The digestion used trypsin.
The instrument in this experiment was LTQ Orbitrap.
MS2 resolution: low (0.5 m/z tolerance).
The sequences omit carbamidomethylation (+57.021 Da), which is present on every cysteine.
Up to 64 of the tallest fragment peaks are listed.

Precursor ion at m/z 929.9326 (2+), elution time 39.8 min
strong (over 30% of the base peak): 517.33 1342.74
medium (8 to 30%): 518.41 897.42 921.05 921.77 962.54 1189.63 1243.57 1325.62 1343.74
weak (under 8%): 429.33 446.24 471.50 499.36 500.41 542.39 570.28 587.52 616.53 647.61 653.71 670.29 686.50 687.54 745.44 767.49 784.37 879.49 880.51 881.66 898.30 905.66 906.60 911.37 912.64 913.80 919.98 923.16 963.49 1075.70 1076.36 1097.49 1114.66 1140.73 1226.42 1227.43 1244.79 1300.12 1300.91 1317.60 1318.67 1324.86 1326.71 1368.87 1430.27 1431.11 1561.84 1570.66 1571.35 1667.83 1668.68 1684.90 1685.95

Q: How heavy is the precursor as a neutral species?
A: Mass (neutral) 1857.851 Da, computed as (m/z − 1.00728) × 2.

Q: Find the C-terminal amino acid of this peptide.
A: The residue is arginine (R).

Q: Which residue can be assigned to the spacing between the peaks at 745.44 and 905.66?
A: The spacing of 160.22 matches cysteine (C) with carbamidomethylation, whose residue mass is 160.03.

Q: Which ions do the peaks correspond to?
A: 517.33: y(4); 616.53: y(5); 745.44: y(6); 905.66: y(7); 962.54: y(8); 1075.70: y(9); 1189.63: y(10); 1317.60: y(11); 542.39: b(5); 670.29: b(6); 784.37: b(7); 897.42: b(8); 1114.66: b(10); 1243.57: b(11); 1342.74: b(12); 1570.66: b(14); 1684.90: b(15); 500.41: y(4)-NH3; 767.49: b(7)-NH3; 880.51: b(8)-NH3; 1324.86: b(12)-H2O; 1325.62: b(12)-NH3; 921.05: precursor-H2O²⁺; 518.41: y(4) isotope; 881.66: b(8)-NH3 isotope; 898.30: b(8) isotope; 906.60: y(7) isotope; 963.49: y(8) isotope; 1318.67: y(11) isotope; 1326.71: b(12)-NH3 isotope; 1343.74: b(12) isotope; 1685.95: b(15) isotope

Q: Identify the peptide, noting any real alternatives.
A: PAEMIQNLGCEVPMNR 99%

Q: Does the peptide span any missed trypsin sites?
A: No site was missed.

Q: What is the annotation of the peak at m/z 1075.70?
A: The identity of the m/z 1075.70 peak is y(9): the last 9 residues (LGCEVPMNR), charge 1+.

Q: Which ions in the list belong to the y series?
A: y4, y5, y6, y7, y8, y9, y10 and y11.

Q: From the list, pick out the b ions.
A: b5, b6, b7, b8, b10, b11, b12, b14 and b15.